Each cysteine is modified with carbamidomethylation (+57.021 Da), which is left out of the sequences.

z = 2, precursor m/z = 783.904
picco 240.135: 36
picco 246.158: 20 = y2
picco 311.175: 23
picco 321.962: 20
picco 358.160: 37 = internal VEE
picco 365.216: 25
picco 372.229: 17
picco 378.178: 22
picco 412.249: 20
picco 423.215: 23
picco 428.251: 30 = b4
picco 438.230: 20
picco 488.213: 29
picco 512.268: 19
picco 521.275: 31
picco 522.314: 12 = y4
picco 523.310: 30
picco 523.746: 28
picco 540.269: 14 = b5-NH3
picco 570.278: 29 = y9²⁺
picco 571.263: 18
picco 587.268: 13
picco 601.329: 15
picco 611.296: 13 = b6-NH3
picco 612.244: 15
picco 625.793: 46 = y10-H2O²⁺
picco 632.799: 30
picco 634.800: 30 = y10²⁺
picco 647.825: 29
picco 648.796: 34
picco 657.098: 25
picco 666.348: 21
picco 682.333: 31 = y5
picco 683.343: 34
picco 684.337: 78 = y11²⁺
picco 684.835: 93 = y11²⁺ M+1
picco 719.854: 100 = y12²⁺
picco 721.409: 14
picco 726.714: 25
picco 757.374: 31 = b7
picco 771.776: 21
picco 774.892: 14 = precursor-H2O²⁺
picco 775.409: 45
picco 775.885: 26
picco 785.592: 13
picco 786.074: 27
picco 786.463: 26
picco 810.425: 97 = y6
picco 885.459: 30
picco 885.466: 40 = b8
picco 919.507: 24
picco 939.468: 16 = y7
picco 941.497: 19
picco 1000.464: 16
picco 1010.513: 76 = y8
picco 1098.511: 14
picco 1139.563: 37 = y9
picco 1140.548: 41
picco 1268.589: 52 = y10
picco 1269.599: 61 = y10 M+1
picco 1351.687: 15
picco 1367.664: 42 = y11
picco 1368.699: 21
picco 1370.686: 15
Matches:
1. KAVEEAEKCYLAR [0.99]
Chemical formula: C67H111N19O22S
Calculated monoisotopic mass: 1565.7872 Da
Share of listed intensity explained: 51%
Protein: Transferrin (TF, A0AC11C602)
Taxon: Ovis aries
Neutral mass: 1565.793 Da

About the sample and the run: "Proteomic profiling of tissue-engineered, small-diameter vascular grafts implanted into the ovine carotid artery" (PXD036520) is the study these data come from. The sample originates from Ovis aries. Protein cleavage by trypsin. Tandem mass spectra were obtained on timsTOF Pro.